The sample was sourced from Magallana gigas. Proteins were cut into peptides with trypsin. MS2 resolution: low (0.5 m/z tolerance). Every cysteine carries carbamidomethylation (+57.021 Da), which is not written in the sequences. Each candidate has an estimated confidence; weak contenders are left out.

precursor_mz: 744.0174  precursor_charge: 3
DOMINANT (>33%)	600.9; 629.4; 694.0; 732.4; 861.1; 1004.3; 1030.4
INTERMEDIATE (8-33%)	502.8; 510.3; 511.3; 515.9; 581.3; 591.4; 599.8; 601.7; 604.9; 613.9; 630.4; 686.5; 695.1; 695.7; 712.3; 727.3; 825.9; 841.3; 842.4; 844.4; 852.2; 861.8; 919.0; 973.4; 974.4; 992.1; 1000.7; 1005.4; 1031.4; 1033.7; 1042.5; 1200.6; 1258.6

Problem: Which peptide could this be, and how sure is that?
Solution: EHTIYTVEGPVYEMADFTK
Match confidence: 99%
Not ruled out: none

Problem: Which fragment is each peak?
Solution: 600.9 (y10^2); 1004.3 (y8); 629.4 (y11^2); 1030.4 (b9); 694.0 (y12^2); 861.1 (b15^2); 510.3 (y4); 841.3 (y7); 992.1 (b17^2); 712.3 (y6); 844.4 (b7); 1005.4 (y8 iso1); 973.4 (b8); 686.5 (b12-H2O^2); 581.3 (y5); 604.9 (b11-H2O^2); 613.9 (b11^2); 842.4 (y7 iso1); 1033.7 (b18-H2O^2); 515.9 (b9^2); 974.4 (b8 iso1); 1200.6 (y10); 727.3 (b6-H2O); 511.3 (y4 iso1); 502.8 (y8^2); 1031.4 (b9 iso1)

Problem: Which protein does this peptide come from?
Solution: Cytochrome b-c1 complex subunit 2, mitochondrial (A0A8W8MH45), residues 112 to 130 (other genes whose proteins hold it: 3).

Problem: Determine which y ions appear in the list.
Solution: y4, y5, y6, y7, y8, y10, y11 and y12.

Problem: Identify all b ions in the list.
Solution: b7, b8, b9, b11, b15 and b17.

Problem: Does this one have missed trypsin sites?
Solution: No, none.